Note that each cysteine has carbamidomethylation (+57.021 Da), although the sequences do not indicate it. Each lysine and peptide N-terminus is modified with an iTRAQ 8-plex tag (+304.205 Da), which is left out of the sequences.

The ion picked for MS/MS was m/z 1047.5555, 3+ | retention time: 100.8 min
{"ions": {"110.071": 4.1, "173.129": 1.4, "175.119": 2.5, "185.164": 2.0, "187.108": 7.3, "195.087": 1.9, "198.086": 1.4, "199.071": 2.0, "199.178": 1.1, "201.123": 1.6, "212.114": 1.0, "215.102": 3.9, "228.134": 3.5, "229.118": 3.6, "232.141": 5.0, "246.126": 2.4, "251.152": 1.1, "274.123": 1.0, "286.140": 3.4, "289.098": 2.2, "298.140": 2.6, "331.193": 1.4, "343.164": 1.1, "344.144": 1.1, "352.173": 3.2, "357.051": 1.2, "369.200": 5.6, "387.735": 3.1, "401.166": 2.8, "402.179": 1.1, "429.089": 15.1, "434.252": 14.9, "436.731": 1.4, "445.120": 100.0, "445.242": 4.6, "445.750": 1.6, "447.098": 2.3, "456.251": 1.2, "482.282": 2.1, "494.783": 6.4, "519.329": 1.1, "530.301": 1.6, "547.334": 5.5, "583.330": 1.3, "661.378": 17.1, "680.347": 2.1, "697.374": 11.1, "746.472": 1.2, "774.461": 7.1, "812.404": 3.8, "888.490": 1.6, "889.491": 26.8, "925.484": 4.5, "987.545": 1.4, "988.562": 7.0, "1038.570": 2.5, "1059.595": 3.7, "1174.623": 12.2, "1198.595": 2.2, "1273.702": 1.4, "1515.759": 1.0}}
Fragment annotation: [(175.119, "y1 +R"), (232.141, "y2 +G"), (369.200, "y3 +H"), (482.282, "y4 +I"), (583.330, "y5 +T"), (697.374, "y6 +N"), (812.404, "y7 +D"), (925.484, "y8 +L"), (1038.570, "y9 +I"), (1198.595, "y10 +C"), (434.252, "b1 +E"), (547.334, "b2 +L"), (661.378, "b3 +N"), (774.461, "b4 +I"), (889.491, "b5 +D"), (988.562, "b6 +V"), (1059.595, "b7 +A"), (1174.623, "b8 +D"), (1273.702, "b9 +V"), (352.173, "y3-NH3"), (680.347, "y6-NH3"), (746.472, "a4"), (173.129, "SL-CO internal"), (187.108, "DV-CO internal"), (195.087, "HG internal"), (201.123, "SL internal"), (215.102, "DV internal"), (228.134, "LN internal"), (229.118, "ID internal"), (246.126, "CI-CO internal"), (251.152, "IH internal"), (274.123, "CI internal"), (286.140, "DVA internal"), (289.098, "QC internal"), (343.164, "NID internal"), (344.144, "DVE internal"), (401.166, "DVAD internal"), (402.179, "QCI internal"), (456.251, "LNID internal"), (110.071, "imm H")]
Interpretation: ELNIDVADVESLLVQCILDNTIHGR - 0.99
Calculated mass: 3139.6490 Da
Mass error: -1.4 ppm
Share of listed intensity explained: 55%
Backbone bonds with an ion: 19 of 24
Measured neutral mass: 3139.645 Da
Residues the ladder does not order: E10-Q15

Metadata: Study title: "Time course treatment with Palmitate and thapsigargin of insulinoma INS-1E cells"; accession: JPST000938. Origin (species): Rattus rattus. Conditions of this sample: material: INS-1E insulinoma cells; strain: INS-1E. The digest was prepared with trypsin. MS/MS on LTQ Orbitrap Velos, fragmentation by HCD.